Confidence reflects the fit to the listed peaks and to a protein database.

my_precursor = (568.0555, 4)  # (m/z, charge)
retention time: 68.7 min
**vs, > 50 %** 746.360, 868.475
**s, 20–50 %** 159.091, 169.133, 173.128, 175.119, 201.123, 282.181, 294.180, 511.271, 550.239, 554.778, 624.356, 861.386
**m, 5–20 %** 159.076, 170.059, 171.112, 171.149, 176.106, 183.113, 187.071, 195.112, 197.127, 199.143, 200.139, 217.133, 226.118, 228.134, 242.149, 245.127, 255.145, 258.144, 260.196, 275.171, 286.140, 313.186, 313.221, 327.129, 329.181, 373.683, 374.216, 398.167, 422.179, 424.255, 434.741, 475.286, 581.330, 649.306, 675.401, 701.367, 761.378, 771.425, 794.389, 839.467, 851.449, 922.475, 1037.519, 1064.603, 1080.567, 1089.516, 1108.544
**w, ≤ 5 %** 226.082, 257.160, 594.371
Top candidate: WKRPPENEAPPVPFLHAQR
Estimated probability: 0.99
PTMs: none | Chemical formula: C105H157N31O26 | Calculated mass: 2268.1916 Da | Error: +0.6 ppm | Explained intensity: 38% | Cleavages seen: 10 of 18 | Protein's organism: Homo sapiens | Measured neutral mass: 2268.193 Da
Marked peaks: {"159.09": "Imm-W", "175.12": "y1", "294.18": "internal PPV", "374.22": "y3", "434.74": "y7²⁺", "511.27": "y4", "554.78": "b9²⁺", "581.33": "y10²⁺", "624.36": "y5", "701.37": "b12²⁺", "771.43": "y6", "794.39": "y14-NH3²⁺", "851.45": "y15²⁺", "868.48": "y7", "1037.52": "b8", "1064.60": "y9", "1108.54": "b9"}

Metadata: Source species: Homo sapiens. Sample conditions: material: cultured cells; fraction: HILIC fraction 13. The digest was prepared with trypsin. The experiment used HCD for fragmentation.